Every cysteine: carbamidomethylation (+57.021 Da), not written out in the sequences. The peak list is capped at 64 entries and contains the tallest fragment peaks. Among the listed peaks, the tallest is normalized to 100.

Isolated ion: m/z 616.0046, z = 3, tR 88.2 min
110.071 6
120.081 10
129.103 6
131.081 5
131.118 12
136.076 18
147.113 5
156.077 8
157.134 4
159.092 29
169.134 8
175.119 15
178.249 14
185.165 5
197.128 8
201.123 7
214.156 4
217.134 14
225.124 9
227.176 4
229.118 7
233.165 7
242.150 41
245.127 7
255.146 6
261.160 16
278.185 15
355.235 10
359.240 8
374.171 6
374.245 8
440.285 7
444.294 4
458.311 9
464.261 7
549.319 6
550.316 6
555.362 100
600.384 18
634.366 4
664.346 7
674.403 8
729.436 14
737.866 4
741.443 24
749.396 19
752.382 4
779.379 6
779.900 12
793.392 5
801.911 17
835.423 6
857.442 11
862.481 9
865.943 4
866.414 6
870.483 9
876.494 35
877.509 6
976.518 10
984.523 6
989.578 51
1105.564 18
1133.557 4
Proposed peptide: IGHGVGLDLNEWPVIAR
Assignment confidence: 99%
Alternative assignments: nothing close
Formula: C84H132N24O23
Monoisotopic mass: 1844.9897 Da
Precursor mass error: +1.2 ppm
Matched intensity: 37%
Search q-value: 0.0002
Peptide ends: one end was not made by the enzyme
Fragment ions: 110.071 = H immonium; 159.092 = W immonium; 175.119 = y1; 278.185 = y5(2+); 359.240 = y3; 458.311 = y4; 464.261 = b5; 555.362 = y5; 634.366 = b7; 741.443 = y6; 749.396 = b8; 862.481 = b9; 870.483 = y7; 976.518 = b10; 984.523 = y8; 1105.564 = b11

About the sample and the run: Species of origin: Moorella thermoacetica ATCC 39073. Recorded for this sample: strain: ATCC 39073. Digestion was done with trypsin. Fragmentation by HCD; spectra measured on Orbitrap Fusion Lumos.